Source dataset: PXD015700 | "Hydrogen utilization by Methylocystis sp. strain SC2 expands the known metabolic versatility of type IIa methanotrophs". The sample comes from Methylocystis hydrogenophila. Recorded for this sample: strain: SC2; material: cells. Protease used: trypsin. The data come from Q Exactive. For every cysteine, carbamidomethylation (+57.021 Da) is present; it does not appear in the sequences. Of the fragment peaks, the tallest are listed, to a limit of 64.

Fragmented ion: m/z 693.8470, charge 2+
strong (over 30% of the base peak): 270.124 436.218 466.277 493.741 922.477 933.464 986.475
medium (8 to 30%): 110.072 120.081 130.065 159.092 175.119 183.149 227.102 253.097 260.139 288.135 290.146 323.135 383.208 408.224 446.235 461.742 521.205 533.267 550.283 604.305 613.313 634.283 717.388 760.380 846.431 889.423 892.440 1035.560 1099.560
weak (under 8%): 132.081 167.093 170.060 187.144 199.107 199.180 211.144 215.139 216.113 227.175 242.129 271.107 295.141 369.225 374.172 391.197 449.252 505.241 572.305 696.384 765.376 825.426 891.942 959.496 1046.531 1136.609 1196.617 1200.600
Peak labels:
120.081: imm(F)
159.092: imm(W)
175.119: y1
183.149: internal LP-CO
187.144: internal TL-CO
199.107: internal PE-CO
211.144: internal LP
215.139: internal TL
227.102: internal PE
260.139: a2
270.124: b2-H2O
288.135: b2
369.225: y3
374.172: internal PEF
383.208: b3-H2O
449.252: y4-NH3
461.742: y8-CH4SO++
466.277: y4
493.741: y8++
521.205: internal PEFM[Oxidation]
550.283: y9++
613.313: y5
696.384: y6-CH4SO
760.380: y6
825.426: y7-CH4SO
889.423: y7
922.477: y8-CH4SO
986.475: y8
1035.560: y9-CH4SO
1099.560: y9
1136.609: y10-CH4SO
1200.600: y10
Candidate: WTLPEFM[Oxidation]PPPR, firm
PTMs: oxidation on M7; Molecular formula: C66H95N15O16S; Error: -0.5 ppm; Bonds covered: 9 of 10; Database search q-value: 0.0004; Protein match: Di-heme enzyme (F7D13_10785, A0ABX6EK03); Position in protein: 32-42; Neutral mass: 1385.679 Da; Order not fixed by the main ion series: none